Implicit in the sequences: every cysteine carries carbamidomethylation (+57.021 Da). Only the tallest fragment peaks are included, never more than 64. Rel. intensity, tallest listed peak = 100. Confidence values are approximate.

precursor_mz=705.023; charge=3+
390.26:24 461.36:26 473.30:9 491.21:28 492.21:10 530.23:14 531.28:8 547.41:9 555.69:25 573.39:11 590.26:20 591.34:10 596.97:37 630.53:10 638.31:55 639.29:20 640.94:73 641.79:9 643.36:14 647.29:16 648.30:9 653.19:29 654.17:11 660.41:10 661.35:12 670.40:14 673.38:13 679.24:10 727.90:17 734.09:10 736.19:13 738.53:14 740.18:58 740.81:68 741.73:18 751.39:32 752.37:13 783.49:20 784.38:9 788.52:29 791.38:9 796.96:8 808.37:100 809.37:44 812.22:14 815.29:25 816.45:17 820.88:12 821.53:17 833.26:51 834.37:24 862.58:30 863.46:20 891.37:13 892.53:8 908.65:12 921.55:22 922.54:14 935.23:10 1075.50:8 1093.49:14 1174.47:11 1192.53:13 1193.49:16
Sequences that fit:
1) IMSDEASVPYVIGLFTNEK (high, 99%)
Modified residues: none
Intensity explained: 48%
Cleavages seen: 11 of 18
Labelled peaks:
390.26	y3
491.21	y4
638.31	y5
751.39	y6
808.37	y7
921.55	y8
461.36	y8++
640.94	y11++
734.09	y13++
891.37	y16++
935.23	y17++
647.29	b6
1093.49	b10
547.41	b10++
1192.53	b11
596.97	b11++
738.53	b14++
862.58	b16++
791.38	y7-NH3
1075.50	b10-H2O
492.21	y4 13C
639.29	y5 13C
752.37	y6 13C
809.37	y7 13C
922.54	y8 13C

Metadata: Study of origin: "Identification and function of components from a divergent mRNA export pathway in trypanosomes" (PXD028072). Biological source: Trypanosoma cruzi Dm28c. Experimental condition: strain: Dm28c; genotype: wild type. enzyme=trypsin. Instrument | LTQ Orbitrap XL ETD. Fragment masses are of low resolution, good to about 0.5 m/z.